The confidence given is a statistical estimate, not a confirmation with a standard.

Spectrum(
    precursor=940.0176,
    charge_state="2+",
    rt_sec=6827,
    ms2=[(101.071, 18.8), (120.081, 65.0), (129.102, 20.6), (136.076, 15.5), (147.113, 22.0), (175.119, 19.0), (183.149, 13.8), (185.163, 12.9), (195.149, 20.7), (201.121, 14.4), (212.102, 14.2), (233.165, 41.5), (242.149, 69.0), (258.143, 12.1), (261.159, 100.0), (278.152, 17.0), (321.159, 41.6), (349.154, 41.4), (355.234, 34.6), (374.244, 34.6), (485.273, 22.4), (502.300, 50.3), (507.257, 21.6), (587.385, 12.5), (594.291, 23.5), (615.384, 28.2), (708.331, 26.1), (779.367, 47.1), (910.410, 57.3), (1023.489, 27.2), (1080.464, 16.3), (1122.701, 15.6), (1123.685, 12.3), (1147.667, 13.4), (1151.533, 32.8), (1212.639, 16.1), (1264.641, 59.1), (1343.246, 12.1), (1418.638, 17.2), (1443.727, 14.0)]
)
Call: FLIQILQLMANSTQMK 0.99
Molecular formula: C84H143N21O23S2
Calculated mass: 1878.0107 Da
Precursor mass error: +5.3 ppm
Explained intensity: 69%
Backbone bonds with an ion: 12 of 15
Protein match: N-alpha-acetyltransferase 40 (NAA40, Q86UY6)
Species: Homo sapiens
Order taken from the database: F1-L2, L6-Q7, T13-Q14
Fragment ions:
261.16: b2+
242.15: internal IQ
120.08: F immonium
1264.64: y11+
910.41: y8+
502.30: b4+
779.37: y7+
233.17: a2+
374.24: b3+
355.23: internal LIQ
615.38: b5+
1023.49: y9+
708.33: y6+
594.29: y5+
485.27: b4-NH3+
147.11: y1+
507.26: y4+
129.10: y1-H2O+
101.07: Q immonium
278.15: y2+
587.39: a5+

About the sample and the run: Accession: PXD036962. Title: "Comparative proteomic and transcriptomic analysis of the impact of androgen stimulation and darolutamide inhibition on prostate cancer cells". Sample source (organism): Homo sapiens. Sample details: strain: VCaP; material: prostate cancer cell line. Proteolysis: trypsin. The spectra come from Q Exactive Plus, and fragmentation was by HCD.